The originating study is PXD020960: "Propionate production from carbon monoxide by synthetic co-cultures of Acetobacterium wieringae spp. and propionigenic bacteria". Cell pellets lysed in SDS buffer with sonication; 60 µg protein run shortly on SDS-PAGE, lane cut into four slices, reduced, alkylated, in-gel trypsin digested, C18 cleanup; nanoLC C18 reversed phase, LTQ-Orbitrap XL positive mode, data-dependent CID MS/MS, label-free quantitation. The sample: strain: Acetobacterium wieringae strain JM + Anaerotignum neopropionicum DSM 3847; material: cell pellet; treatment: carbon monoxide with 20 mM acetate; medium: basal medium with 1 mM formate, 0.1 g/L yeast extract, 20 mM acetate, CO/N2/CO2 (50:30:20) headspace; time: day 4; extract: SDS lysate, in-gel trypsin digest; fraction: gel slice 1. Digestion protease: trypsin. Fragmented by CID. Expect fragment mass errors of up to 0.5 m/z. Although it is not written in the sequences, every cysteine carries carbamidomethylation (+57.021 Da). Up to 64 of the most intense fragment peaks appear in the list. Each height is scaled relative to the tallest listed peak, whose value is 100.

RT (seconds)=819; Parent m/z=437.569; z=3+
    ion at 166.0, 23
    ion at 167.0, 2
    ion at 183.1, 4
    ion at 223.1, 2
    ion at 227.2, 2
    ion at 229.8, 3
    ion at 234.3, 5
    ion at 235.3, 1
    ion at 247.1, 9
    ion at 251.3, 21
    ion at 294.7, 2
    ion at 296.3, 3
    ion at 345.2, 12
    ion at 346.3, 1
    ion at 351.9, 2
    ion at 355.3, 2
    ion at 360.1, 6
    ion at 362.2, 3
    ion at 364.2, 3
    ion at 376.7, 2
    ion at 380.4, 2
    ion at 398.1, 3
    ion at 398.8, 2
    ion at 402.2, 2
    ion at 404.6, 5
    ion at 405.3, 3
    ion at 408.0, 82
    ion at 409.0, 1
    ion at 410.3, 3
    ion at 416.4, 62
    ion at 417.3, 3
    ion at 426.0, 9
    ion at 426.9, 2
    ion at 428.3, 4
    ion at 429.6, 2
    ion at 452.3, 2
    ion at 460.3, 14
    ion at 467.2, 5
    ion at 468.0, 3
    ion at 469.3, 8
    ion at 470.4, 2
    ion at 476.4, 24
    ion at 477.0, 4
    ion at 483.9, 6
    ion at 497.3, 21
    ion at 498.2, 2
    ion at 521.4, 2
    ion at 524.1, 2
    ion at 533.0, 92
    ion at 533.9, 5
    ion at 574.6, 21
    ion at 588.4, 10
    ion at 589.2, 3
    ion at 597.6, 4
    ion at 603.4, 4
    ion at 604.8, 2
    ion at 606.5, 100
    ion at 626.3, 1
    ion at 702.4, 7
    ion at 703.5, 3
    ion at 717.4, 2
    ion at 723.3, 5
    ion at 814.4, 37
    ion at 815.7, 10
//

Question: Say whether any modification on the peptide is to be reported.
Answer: Yes, the peptide has oxidation on M2.

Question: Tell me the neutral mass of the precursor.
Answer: The expression (m/z − 1.00728) × 3 evaluates to 1309.685 Da.

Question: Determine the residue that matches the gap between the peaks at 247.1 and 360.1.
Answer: Peak-to-peak difference 113.0; matches leucine or isoleucine (L/I), residue mass 113.1.

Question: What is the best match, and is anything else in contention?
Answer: VM[+15.9949]LHPEKDGLR, secure

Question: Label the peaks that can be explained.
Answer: 247.1 = b2+ | 345.2 = y3+ | 360.1 = b3+ | 362.2 = b6++ | 408.0 = y7++ | 426.0 = b7++ | 460.3 = y4+ | 469.3 = a4+ | 476.4 = y8++ | 483.9 = b8++ | 497.3 = b4+ | 498.2 = b4+ isotope | 533.0 = y9++ | 588.4 = y5+ | 589.2 = y5+ isotope | 606.5 = y10++ | 717.4 = y6+ | 723.3 = b6+ | 814.4 = y7+

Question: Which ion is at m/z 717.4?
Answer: m/z 717.4: y6+, the last 6 residues (EKDGLR), charge 1+.

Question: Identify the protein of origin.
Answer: DNA-directed RNA polymerase subunit beta (rpoB, A0A1F2PEM3, Acetobacterium wieringae), residues 2 to 12.

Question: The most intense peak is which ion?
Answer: m/z 606.5 = y10++; the last 10 residues (MLHPEKDGLR), charge 2+.

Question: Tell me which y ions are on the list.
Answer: y3, y4, y5, y6, y7, y8, y9 and y10.